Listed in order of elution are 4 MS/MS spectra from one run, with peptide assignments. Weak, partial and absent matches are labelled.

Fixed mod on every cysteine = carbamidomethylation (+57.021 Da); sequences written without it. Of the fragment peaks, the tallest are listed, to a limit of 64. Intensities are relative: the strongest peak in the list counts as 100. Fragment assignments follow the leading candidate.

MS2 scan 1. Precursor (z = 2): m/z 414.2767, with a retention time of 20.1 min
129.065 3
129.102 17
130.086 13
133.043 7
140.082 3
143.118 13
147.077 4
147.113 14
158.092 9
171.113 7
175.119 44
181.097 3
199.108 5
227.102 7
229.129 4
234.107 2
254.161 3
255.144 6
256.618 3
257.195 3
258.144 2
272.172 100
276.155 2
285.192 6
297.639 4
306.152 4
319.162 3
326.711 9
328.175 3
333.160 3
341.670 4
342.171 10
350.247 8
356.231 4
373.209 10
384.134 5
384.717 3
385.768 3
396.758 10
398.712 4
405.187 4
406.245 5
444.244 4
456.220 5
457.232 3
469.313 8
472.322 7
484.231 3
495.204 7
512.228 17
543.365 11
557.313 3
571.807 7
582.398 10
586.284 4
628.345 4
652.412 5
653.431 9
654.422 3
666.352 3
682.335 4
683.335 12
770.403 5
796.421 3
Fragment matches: -
Candidates: unknown

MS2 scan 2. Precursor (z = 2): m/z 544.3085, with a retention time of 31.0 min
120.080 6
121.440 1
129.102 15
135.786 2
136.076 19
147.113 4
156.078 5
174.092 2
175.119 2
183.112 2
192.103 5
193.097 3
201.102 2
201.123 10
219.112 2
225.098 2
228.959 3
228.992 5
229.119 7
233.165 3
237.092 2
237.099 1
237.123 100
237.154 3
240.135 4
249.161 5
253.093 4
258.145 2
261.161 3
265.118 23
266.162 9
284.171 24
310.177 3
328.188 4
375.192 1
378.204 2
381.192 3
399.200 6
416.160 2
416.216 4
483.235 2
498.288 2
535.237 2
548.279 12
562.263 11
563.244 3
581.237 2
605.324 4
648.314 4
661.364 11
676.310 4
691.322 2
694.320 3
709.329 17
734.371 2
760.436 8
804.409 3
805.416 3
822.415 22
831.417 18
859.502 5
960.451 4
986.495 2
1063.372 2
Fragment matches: 175.119 = y1 | 548.279 = y5 | 661.364 = y6 | 760.436 = y7 | 859.502 = y8 | 229.119 = b2 | 328.188 = b3 | 310.177 = b3-H2O | 201.123 = a2
Candidates:
- EVVVIGTTNR, 80%
- another sequence or form, 20%
Probably co-isolated: TYLFYDHK, 2+, precursor 543.77. Ions: 147.113 = y1 | 265.118 = b2 | 284.171 = y2 | 378.204 = b3 | 399.200 = y3 | 562.263 = y4 | 709.329 = y5 | 822.415 = y6

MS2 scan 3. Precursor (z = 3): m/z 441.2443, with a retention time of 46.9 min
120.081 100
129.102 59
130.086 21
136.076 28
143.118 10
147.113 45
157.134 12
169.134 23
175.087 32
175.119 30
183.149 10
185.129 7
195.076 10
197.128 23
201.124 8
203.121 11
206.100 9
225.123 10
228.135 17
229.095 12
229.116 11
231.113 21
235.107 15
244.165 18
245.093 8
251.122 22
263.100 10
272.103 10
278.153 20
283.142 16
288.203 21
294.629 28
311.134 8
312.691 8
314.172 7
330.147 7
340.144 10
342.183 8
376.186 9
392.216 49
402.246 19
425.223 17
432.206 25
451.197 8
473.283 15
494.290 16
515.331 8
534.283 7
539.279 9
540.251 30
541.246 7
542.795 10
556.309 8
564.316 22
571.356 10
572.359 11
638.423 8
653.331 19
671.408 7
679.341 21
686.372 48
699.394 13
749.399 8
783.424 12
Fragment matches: -
Candidates: none found

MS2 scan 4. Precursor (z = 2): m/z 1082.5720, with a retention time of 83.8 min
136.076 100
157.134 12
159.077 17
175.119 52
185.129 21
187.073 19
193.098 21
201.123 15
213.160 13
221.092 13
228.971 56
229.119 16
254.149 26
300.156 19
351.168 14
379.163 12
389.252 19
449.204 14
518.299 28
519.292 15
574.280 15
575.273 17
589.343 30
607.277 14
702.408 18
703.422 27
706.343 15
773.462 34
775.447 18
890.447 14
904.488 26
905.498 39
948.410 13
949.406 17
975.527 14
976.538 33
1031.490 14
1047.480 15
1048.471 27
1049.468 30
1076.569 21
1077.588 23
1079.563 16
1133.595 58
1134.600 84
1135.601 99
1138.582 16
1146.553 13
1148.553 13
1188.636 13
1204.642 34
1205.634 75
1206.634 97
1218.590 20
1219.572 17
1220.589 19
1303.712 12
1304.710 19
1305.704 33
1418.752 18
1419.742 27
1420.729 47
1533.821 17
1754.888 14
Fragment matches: -
Candidates: no peptide assigned

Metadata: Sample conditions: organism: Metallosphaera javensis; material: whole cells; treatment: none (host monoculture). Digestion: trypsin. Instrument = Orbitrap Exploris 480; fragmentation = HCD.